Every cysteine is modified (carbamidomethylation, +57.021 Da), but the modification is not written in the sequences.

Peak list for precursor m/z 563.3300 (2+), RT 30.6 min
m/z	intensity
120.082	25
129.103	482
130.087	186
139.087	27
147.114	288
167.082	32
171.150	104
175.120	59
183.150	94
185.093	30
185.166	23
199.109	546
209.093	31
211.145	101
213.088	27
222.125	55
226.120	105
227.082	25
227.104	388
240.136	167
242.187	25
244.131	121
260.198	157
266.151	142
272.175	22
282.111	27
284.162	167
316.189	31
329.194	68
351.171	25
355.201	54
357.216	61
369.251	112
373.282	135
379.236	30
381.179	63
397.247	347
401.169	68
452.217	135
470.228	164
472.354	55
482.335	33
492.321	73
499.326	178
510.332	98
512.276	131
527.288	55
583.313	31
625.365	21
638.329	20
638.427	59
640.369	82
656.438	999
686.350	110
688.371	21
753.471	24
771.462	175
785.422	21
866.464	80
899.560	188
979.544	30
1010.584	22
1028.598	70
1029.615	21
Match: PEKDPSVLIK
Estimated probability: 99%
Modified residues: none
Theoretical neutral mass: 1124.6441 Da
Precursor error: +1.2 ppm
Explained intensity: 71%
Backbone bonds with an ion: 8 of 9
From protein: Cell division cycle and apoptosis regulator protein 1 (CCAR1, Q8IX12)
Measured neutral mass: 1124.645 Da
Residues the ladder does not order: P5-S6
Matched peaks:
120.082	25	?
129.103	482	y1-H2O
130.087	186	y1-NH3
139.087	27	?
147.114	288	y1
167.082	32	internal PS-H2O
171.150	104	?
175.120	59	?
183.150	94	?
185.093	30	internal PS
185.166	23	?
199.109	546	a2
209.093	31	b2-H2O
211.145	101	?
213.088	27	internal DP
222.125	55	?
226.120	105	?
227.082	25	?
227.104	388	b2
240.136	167	?
242.187	25	y2-H2O
244.131	121	internal KD
260.198	157	y2
266.151	142	internal PSV-H2O
272.175	22	?
282.111	27	?
284.162	167	internal PSV
316.189	31	?
329.194	68	?
351.171	25	?
355.201	54	b3
357.216	61	?
369.251	112	?
373.282	135	y3
379.236	30	?
381.179	63	?
397.247	347	internal PSVL
401.169	68	?
452.217	135	b4-H2O
470.228	164	b4
472.354	55	y4
482.335	33	?
492.321	73	?
499.326	178	?
510.332	98	internal PSVLI
512.276	131	?
527.288	55	?
583.313	31	?
625.365	21	?
638.329	20	?
638.427	59	y6-H2O
640.369	82	?
656.438	999	y6
686.350	110	?
688.371	21	?
753.471	24	?
771.462	175	y7
785.422	21	?
866.464	80	b8
899.560	188	y8
979.544	30	b9
1010.584	22	y9-H2O
1028.598	70	y9
1029.615	21	?

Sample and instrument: In terms of species, the sample is from Homo sapiens. Which fragmentation method? HCD.